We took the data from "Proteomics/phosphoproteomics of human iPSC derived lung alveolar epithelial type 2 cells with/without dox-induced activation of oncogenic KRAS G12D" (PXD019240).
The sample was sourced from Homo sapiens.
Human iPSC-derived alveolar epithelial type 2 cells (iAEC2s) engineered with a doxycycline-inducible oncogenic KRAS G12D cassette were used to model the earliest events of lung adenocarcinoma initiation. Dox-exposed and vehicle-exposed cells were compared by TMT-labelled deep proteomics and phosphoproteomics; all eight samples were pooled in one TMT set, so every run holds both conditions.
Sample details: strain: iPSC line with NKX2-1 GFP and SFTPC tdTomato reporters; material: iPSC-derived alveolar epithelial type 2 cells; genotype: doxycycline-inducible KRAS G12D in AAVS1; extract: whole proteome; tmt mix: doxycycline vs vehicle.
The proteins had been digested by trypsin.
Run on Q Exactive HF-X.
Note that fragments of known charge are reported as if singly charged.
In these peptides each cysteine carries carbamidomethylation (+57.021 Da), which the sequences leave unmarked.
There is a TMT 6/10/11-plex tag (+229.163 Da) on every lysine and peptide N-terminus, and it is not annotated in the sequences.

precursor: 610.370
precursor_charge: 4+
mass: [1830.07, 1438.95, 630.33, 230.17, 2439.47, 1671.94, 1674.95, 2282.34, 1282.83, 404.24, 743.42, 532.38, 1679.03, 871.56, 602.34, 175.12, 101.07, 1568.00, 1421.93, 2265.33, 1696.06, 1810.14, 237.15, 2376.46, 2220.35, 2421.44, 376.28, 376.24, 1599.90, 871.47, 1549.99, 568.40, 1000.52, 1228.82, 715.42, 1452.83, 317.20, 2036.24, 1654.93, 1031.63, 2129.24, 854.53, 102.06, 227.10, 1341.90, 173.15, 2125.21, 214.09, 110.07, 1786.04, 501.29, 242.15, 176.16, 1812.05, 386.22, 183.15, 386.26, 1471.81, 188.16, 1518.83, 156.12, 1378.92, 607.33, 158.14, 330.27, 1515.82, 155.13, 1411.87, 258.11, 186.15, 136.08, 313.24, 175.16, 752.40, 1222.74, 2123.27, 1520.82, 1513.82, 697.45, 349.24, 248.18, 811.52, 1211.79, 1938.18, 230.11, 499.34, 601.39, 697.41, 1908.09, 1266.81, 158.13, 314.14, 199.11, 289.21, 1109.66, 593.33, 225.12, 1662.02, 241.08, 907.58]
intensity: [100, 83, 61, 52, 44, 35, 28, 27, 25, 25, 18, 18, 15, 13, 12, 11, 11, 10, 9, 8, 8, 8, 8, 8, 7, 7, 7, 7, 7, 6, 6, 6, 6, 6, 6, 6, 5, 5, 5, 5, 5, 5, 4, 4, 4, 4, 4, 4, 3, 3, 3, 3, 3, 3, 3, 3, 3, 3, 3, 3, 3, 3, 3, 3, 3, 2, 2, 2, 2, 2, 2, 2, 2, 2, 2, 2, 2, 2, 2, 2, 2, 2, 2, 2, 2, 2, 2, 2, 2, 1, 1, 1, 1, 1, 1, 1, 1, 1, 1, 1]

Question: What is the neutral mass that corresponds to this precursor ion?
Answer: Using (m/z − 1.00728) × 4, the mass is 2437.451 Da.

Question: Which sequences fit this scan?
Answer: SSPEIQEPIKPLEKR
Certainty: 99%

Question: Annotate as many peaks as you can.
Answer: 175.12 -> y(1) | 532.38 -> y(2) | 871.56 -> y(5) | 1228.82 -> y(6) | 1341.90 -> y(7) | 1438.95 -> y(8) | 1568.00 -> y(9) | 1696.06 -> y(10) | 1938.18 -> y(12) | 317.20 -> b(1) | 404.24 -> b(2) | 501.29 -> b(3) | 630.33 -> b(4) | 743.42 -> b(5) | 871.47 -> b(6) | 1000.52 -> b(7) | 854.53 -> y(5)-NH3 | 1211.79 -> y(6)-NH3 | 1421.93 -> y(8)-NH3 | 1549.99 -> y(9)-H2O | 1679.03 -> y(10)-NH3 | 386.22 -> b(2)-H2O | 289.21 -> a(1) | 376.24 -> a(2) | 602.34 -> a(4) | 715.42 -> a(5) | 314.14 -> internal SPE | 568.40 -> internal PIK | 697.45 -> internal EPIK | 907.58 -> internal PIKPLE | 101.07 -> imm Q | 102.06 -> imm E | 230.17 -> cleaved tag

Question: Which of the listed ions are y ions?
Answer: y1, y2, y5, y6, y7, y8, y9, y10 and y12.

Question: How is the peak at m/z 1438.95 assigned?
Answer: The identity of the m/z 1438.95 peak is y(8): the last 8 residues (PIKPLEKR), charge 1+.

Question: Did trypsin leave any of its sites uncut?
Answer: 1 left uncut: after K14.